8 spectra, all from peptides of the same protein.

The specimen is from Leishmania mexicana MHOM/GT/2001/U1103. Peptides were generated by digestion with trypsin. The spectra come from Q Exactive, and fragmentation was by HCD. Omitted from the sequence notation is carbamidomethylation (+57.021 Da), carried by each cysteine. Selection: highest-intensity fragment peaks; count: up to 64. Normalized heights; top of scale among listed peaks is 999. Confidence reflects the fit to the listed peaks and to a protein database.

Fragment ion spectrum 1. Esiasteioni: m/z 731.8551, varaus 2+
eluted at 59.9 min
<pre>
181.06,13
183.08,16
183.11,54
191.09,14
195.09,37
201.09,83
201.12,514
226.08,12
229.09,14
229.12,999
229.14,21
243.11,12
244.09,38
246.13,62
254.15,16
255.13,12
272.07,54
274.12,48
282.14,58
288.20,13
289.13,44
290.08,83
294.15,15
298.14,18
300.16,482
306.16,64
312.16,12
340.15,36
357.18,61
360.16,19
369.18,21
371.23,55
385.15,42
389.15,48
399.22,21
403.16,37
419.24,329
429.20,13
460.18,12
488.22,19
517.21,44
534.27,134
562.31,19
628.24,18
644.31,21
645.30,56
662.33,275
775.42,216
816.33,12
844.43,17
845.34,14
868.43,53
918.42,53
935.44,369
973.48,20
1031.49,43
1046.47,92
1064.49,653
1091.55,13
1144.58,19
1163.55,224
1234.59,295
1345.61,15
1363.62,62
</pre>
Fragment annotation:
y2: 306.16
y3: 419.24
y4: 534.27
y5: 662.33
y6: 775.42
y7: 935.44
y8: 1064.49
y9: 1163.55
y10: 1234.59
b2: 229.12
b3: 300.16
b4: 399.22
y2-NH3: 289.13
y5-H2O: 644.31
y5-NH3: 645.30
y7-NH3: 918.42
y8-H2O: 1046.47
y11-H2O: 1345.61
b3-H2O: 282.14
a2: 201.12
a4: 371.23
internal-EA-H2O: 183.08
internal-EA: 201.09
internal-QD: 244.09
internal-CI-CO: 246.13
internal-EC-H2O: 272.07
internal-CI: 274.12
internal-EC: 290.08
internal-IQD: 357.18
internal-DLM: 360.16
internal-ECI-H2O: 385.15
internal-VEC: 389.15
internal-ECI: 403.16
internal-EAVE: 429.20
internal-AVEC: 460.18
internal-QDLM: 488.22
internal-CIQD: 517.21
Proposed peptide: VEAVECIQDLMR [99%]

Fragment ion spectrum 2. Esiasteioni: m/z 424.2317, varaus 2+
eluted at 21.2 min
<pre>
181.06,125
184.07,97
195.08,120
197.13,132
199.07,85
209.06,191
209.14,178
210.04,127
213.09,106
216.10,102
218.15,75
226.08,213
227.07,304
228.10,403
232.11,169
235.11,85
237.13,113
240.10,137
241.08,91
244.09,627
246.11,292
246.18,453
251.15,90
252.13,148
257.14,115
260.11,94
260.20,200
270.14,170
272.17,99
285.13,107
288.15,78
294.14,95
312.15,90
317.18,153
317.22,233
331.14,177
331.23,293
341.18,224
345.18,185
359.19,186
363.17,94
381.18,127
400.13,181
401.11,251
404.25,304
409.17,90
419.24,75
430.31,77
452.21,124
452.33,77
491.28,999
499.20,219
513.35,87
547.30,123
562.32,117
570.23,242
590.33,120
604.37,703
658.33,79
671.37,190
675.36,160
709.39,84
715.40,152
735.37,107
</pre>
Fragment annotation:
y2: 246.18
y3: 317.22
y4: 404.25
y5: 491.28
y6: 604.37
b2: 244.09
y7-NH3: 715.40
b2-H2O: 226.08
b2-NH3: 227.07
a2: 216.10
internal-SSA-H2O: 228.10
internal-SSA: 246.11
internal-LSS-H2O: 270.14
internal-LSS: 288.15
internal-SSAV: 345.18
internal-LSSA: 359.19
Proposed peptide: DQLSSAVK [99%]

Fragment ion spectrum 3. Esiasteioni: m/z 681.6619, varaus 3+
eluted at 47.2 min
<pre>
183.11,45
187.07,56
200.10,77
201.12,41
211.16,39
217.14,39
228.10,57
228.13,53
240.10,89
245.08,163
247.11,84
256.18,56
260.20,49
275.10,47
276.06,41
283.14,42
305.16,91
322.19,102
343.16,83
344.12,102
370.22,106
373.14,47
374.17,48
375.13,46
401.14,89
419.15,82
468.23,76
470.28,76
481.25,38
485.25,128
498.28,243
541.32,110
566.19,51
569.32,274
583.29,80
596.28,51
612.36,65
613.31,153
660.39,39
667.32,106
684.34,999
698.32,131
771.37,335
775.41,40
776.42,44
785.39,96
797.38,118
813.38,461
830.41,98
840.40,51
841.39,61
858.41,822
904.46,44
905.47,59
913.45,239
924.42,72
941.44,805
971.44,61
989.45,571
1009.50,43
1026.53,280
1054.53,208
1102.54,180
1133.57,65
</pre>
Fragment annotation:
y2: 322.19
y3: 485.25
y4: 613.31
y6: 771.37
y7: 858.41
y8: 989.45
y9: 1102.54
b2: 256.18
b3: 370.22
b4: 498.28
b5: 569.32
b6: 684.34
b7: 813.38
b8: 941.44
b9: 1054.53
y2-NH3: 305.16
y3-NH3: 468.23
y4-NH3: 596.28
y7-H2O: 840.40
y7-NH3: 841.39
y8-H2O: 971.44
b4-NH3: 481.25
b6-NH3: 667.32
b8-NH3: 924.42
a4: 470.28
a5: 541.32
a7: 785.39
a8: 913.45
a9: 1026.53
internal-AD: 187.07
internal-QA: 200.10
internal-DE: 245.08
internal-SSAQ: 374.17
Proposed peptide: RVNQADEQLMSSAQYFR [99%]

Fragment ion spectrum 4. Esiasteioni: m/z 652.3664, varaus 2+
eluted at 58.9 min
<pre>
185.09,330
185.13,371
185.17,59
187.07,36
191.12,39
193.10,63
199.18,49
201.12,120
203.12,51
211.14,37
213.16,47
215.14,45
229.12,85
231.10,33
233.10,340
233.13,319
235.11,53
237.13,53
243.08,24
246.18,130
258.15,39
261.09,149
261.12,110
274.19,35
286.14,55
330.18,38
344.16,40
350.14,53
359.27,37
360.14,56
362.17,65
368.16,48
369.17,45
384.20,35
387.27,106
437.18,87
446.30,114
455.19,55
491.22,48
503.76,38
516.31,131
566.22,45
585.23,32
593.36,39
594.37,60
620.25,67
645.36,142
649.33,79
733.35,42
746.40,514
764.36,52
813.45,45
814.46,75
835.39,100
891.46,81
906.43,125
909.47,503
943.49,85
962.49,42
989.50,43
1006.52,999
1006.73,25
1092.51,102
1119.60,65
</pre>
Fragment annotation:
y2: 274.19
y3: 387.27
y4: 516.31
y5: 645.36
y6: 746.40
y7: 909.47
y8: 1006.52
y8^2: 503.76
y9: 1119.60
b2: 185.13
y7-H2O: 891.46
y8-NH3: 989.50
internal-LV-CO: 185.17
internal-LP: 211.14
internal-LV: 213.16
internal-TE: 231.10
internal-PY-CO: 233.13
internal-PY: 261.12
internal-PYT-H2O: 344.16
internal-TEE: 360.14
internal-PYT: 362.17
internal-PYTE: 491.22
internal-PYTEEL: 733.35
Proposed peptide: ALLPYTEELVR [99%]
Apparently also in the isolation window: EMVEGYFSIVK, 2+, precursor 651.33. Ions: y2 246.18, b2 261.09, y3 359.27, y4 446.30, y5 593.36, y7 813.45

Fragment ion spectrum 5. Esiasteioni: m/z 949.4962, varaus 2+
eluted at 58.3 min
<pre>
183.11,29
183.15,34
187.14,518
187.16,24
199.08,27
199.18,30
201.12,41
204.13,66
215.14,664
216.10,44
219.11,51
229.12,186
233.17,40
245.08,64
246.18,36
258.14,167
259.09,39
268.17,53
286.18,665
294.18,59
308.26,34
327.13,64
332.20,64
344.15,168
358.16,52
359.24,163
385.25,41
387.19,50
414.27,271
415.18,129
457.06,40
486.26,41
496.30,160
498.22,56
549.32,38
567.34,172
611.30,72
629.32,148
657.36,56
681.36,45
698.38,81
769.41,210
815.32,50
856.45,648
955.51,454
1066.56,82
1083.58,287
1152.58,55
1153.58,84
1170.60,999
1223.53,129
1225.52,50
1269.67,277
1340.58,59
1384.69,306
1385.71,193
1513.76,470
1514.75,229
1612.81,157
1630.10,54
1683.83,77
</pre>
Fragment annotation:
y3: 359.24
y4: 496.30
y5: 567.34
y6: 698.38
y7: 769.41
y8: 856.45
y9: 955.51
y10: 1083.58
y11: 1170.60
y12: 1269.67
y13: 1384.69
y14: 1513.76
y15: 1612.81
y16: 1683.83
b2: 215.14
b3: 286.18
b4: 385.25
b6: 629.32
y6-NH3: 681.36
y10-NH3: 1066.56
y11-H2O: 1152.58
y11-NH3: 1153.58
b3-H2O: 268.17
b6-H2O: 611.30
a2: 187.14
internal-VE-CO: 201.12
internal-SQ: 216.10
internal-VE: 229.12
internal-ED: 245.08
internal-VSA: 258.14
internal-VED: 344.15
internal-AVED: 415.18
Proposed peptide: TLAVEDVSQVSAMAHALR [99%]

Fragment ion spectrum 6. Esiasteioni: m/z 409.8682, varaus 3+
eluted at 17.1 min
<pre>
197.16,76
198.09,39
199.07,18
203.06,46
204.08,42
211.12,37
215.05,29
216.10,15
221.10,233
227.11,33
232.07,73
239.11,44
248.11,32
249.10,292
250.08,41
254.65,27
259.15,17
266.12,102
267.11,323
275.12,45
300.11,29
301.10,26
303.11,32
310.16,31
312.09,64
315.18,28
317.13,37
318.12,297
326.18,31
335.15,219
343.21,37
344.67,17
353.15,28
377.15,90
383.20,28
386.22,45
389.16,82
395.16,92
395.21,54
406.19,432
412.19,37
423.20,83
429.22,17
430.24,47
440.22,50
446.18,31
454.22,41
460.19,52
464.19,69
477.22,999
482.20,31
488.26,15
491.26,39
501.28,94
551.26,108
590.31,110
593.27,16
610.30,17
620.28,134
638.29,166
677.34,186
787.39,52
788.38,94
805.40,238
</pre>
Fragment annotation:
y2: 335.15
y3: 406.19
y4: 477.22
y4^2: 239.11
y5: 590.31
y6: 677.34
y7: 805.40
b4: 423.20
b5: 551.26
b6: 638.29
y2-NH3: 318.12
y3-NH3: 389.16
y4-NH3: 460.19
y7-H2O: 787.39
y7-NH3: 788.38
b6-H2O: 620.28
a4: 395.21
a6: 610.30
internal-QS-H2O: 198.09
internal-AC-CO: 204.08
internal-QS: 216.10
internal-AC: 232.07
internal-EH-H2O: 249.10
internal-HQ: 266.12
internal-EH: 267.11
internal-AAC: 303.11
internal-HQS: 353.15
internal-EHQS: 482.20
Proposed peptide: GVEHQSIAACR [99%]

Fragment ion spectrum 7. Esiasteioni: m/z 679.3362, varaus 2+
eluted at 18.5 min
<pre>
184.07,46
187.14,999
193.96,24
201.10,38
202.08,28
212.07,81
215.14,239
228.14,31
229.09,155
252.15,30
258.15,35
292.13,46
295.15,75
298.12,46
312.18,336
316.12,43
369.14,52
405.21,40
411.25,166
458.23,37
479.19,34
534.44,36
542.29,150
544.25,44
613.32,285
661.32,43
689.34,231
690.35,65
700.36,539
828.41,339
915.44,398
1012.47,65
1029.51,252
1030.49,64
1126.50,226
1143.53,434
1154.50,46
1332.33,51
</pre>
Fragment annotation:
y2: 312.18
y3: 411.25
y4: 542.29
y5: 613.32
y6: 700.36
y7: 828.41
y8: 915.44
y8^2: 458.23
y9: 1029.51
y10: 1143.53
b2: 215.14
y2-NH3: 295.15
y9-NH3: 1012.47
y10-NH3: 1126.50
a2: 187.14
internal-NS-H2O: 184.07
internal-NN-CO: 201.10
internal-NS: 202.08
internal-LN: 228.14
internal-NN: 229.09
internal-NNS-H2O: 298.12
internal-NNS: 316.12
Proposed peptide: TLNNSQSAMVHR [99%]

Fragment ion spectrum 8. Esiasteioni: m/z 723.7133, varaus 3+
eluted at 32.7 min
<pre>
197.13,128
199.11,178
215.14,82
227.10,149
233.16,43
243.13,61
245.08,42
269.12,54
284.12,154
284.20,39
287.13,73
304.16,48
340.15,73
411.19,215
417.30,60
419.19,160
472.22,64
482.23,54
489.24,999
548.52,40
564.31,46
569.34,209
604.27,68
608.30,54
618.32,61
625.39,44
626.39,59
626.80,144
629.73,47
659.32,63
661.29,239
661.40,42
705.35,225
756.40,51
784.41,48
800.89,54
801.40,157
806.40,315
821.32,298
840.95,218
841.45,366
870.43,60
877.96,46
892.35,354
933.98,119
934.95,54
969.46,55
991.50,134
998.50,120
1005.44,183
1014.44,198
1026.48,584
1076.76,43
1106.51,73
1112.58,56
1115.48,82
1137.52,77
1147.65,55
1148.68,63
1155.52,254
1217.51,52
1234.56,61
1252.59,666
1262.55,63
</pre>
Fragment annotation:
y2: 304.16
y4: 489.24
y5: 604.27
y6: 661.29
y7: 821.32
y8: 892.35
y9: 1005.44
y10: 1106.51
y11: 1234.56
y14^2: 800.89
b3: 284.20
b5: 569.34
b15^2: 840.95
y2-NH3: 287.13
y4-NH3: 472.22
y11-NH3: 1217.51
y15-NH3^2: 870.43
y16-NH3^2: 934.95
y17-NH3^2: 991.50
b10-NH3: 1147.65
b15^2+i: 841.45
Proposed peptide: AVLERPLRQTLACGDGQER [99%]

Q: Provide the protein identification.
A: TOG domain-containing protein (LMXM_18_0820, E9ARL9).